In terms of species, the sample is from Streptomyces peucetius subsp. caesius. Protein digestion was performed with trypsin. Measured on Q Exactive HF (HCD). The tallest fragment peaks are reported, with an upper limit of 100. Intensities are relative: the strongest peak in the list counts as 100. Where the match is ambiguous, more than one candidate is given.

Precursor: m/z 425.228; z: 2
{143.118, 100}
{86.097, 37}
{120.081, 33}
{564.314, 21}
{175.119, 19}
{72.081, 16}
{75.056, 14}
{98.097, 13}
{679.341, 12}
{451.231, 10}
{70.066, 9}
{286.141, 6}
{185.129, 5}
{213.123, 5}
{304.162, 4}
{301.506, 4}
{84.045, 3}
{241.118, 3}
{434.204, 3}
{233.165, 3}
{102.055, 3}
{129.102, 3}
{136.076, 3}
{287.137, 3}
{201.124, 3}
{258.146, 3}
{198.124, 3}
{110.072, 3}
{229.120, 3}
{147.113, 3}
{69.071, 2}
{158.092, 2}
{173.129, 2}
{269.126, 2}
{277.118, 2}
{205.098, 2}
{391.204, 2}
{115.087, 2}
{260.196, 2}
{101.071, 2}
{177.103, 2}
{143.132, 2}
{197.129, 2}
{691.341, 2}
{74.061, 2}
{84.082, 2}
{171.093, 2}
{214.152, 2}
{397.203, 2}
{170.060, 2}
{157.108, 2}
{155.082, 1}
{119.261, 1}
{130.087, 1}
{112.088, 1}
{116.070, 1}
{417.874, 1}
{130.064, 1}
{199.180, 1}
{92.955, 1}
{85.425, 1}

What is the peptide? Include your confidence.
LGDLFER - 0.99

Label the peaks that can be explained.
E-H2O immonium at 84.045, L/I immonium at 86.097, E immonium at 102.055, R-NH3 immonium at 112.088, F immonium at 120.081, a2 at 143.118, y1-H2O at 157.108, y1-NH3 at 158.092, y1 at 175.119, int. DL-CO at 201.124, int. DL at 229.120, a3 at 258.146, int. FE at 277.118, b3 at 286.141, y2-NH3 at 287.137, y2 at 304.162, y3-NH3 at 434.204, y3 at 451.231, y4 at 564.314, y5 at 679.341